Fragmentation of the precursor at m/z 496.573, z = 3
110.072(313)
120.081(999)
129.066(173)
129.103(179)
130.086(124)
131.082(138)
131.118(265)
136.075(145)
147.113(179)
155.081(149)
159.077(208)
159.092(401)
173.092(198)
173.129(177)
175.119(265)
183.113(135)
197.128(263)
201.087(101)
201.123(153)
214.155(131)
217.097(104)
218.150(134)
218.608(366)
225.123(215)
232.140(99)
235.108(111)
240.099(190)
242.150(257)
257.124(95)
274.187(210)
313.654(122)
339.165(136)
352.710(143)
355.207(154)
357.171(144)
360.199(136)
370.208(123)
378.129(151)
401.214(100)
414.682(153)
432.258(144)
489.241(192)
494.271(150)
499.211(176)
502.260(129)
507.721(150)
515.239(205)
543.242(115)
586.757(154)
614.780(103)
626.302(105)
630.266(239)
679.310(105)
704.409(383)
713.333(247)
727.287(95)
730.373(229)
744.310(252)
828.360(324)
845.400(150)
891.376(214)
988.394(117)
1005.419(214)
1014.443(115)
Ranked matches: {"IQQLNFNDC[Carbamidomethyl]HAK": "very high"}
Mods: carbamidomethylation on C9
Calculated mass: 1486.6987 Da
Share of listed intensity explained: 36%
Residues the ladder does not order: I1-Q2
Fragment annotation:
110.072(313) [imm. H]
120.081(999) [imm. F]
129.066(173) [?]
129.103(179) [y1-H2O]
130.086(124) [y1-NH3]
131.082(138) [?]
131.118(265) [?]
136.075(145) [?]
147.113(179) [y1]
155.081(149) [?]
159.077(208) [?]
159.092(401) [?]
173.092(198) [?]
173.129(177) [?]
175.119(265) [?]
183.113(135) [?]
197.128(263) [?]
201.087(101) [?]
201.123(153) [y2-NH3]
214.155(131) [a2]
217.097(104) [?]
218.150(134) [y2]
218.608(366) [?]
225.123(215) [b2-NH3]
232.140(99) [?]
235.108(111) [?]
240.099(190) [?]
242.150(257) [b2]
257.124(95) [?]
274.187(210) [?]
313.654(122) [?]
339.165(136) [?]
352.710(143) [?]
355.207(154) [y3]
357.171(144) [?]
360.199(136) [?]
370.208(123) [b3]
378.129(151) [?]
401.214(100) [?]
414.682(153) [?]
432.258(144) [?]
489.241(192) [?]
494.271(150) [?]
499.211(176) [?]
502.260(129) [?]
507.721(150) [?]
515.239(205) [y4]
543.242(115) [?]
586.757(154) [?]
614.780(103) [y10-H2O^2]
626.302(105) [?]
630.266(239) [y5]
679.310(105) [?]
704.409(383) [?]
713.333(247) [?]
727.287(95) [y6-NH3]
730.373(229) [?]
744.310(252) [y6]
828.360(324) [?]
845.400(150) [?]
891.376(214) [y7]
988.394(117) [y8-NH3]
1005.419(214) [y8]
1014.443(115) [?]
Another precursor seems to contribute: EALSAWDSHEQGR (3+), giving 175.119 y1, 201.087 b2, 232.140 y2, 360.199 y3, 489.241 y4, 626.302 y5, 713.333 y6, 828.360 y7, 1014.443 y8

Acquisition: The biological source of the sample is Drosophila melanogaster. Sample details: material: flight muscle. The enzyme used for digestion was trypsin. Setup: Q Exactive HF, HCD.